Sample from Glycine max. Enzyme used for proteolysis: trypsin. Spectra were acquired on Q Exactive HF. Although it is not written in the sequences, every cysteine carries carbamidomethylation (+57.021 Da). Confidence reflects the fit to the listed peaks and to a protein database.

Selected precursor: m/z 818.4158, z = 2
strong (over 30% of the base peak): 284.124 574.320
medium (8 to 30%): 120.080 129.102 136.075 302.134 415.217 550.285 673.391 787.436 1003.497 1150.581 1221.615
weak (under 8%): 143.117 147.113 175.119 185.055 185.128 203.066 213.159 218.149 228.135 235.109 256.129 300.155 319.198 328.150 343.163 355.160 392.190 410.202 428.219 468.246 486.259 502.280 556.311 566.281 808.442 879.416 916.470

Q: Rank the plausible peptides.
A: DSVLAFSENVPGTTAK (99%)

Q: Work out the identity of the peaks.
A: 120.080 = F immonium, 129.102 = y_1-H2O, 147.113 = y_1, 185.055 = b_2-H2O, 185.128 = internal LA, 203.066 = b_2, 213.159 = internal VL, 218.149 = y_2, 235.109 = internal FS, 256.129 = internal PGT, 284.124 = b_3-H2O, 302.134 = b_3, 319.198 = y_3, 343.163 = internal ENV, 415.217 = b_4, 468.246 = b_5-H2O, 486.259 = b_5, 556.311 = y_6-H2O, 574.320 = y_6, 673.391 = y_7, 787.436 = y_8, 916.470 = y_9, 1003.497 = y_10, 1150.581 = y_11, 1221.615 = y_12

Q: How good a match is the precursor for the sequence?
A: Calculation gives m/z 818.4149, hence an error of +1.1 ppm.

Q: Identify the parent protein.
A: Band 7 domain-containing protein (LOC100306559, I1LWI3), residues 216 to 231.